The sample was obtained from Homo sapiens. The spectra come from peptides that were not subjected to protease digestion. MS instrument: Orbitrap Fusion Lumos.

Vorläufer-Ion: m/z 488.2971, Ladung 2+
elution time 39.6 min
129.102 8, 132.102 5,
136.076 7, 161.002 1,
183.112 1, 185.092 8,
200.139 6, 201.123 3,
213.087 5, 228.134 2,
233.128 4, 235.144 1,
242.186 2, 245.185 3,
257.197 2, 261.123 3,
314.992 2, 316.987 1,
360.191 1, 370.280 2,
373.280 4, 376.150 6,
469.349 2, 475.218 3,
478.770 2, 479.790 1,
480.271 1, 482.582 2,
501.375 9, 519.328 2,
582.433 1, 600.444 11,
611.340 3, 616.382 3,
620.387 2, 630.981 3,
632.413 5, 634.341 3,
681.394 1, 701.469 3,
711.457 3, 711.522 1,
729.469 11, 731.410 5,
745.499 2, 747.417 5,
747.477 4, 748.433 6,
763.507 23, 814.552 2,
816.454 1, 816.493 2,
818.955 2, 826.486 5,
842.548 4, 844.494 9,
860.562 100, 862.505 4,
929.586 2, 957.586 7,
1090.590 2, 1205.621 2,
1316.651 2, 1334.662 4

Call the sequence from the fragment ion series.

The precursor ion at m/z 488.2971 carries charge 2+, so its neutral mass is 974.580 Da.

y series, read from the C-terminus, beginning at water plus a proton (19.018):
y1 132.102: +113.084 = L/I
y2 245.185: +113.083 = L/I
y3 373.280: +128.095 = K
y4 501.375: +128.095 = K
y5 600.444: +99.069 = V
y6 763.507: +163.063 = Y
y7 860.562: +97.055 = P
Remainder from the last y ion to MH+: 115.02 = D

b ladder, starting at 1.007 for a proton, read from the N-terminus:
b2 213.087: +212.080 = possibly D + P
b3 376.150: +163.063 = Y
b4 475.218: +99.068 = V
b6 731.410: +256.192 = tentatively K + K
b7 844.494: +113.084 = L/I
Subtract the last b ion from the whole peptide (MH+, less water): 113.08 = L/I

The matched sequence, DPYVKKLL, has a theoretical mass of 974.580 Da. The masses do not tell L from I, so that choice is not read from the ladders.

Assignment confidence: confident, 98%
Peak annotations: 132.102 = y1, 245.185 = y2, 373.280 = y3, 501.375 = y4, 600.444 = y5, 763.507 = y6, 860.562 = y7, 213.087 = b2, 376.150 = b3, 475.218 = b4, 731.410 = b6, 844.494 = b7, 826.486 = b7-H2O, 185.092 = a2, 816.493 = a7, 233.128 = internal-PY-CO, 242.186 = internal-KL, 257.197 = internal-KK, 261.123 = internal-PY, 360.191 = internal-PYV, 370.280 = internal-KKL, 469.349 = internal-VKKL, 519.328 = internal-YVKK, 616.382 = internal-PYVKK, 729.469 = internal-PYVKKL, 136.076 = imm Y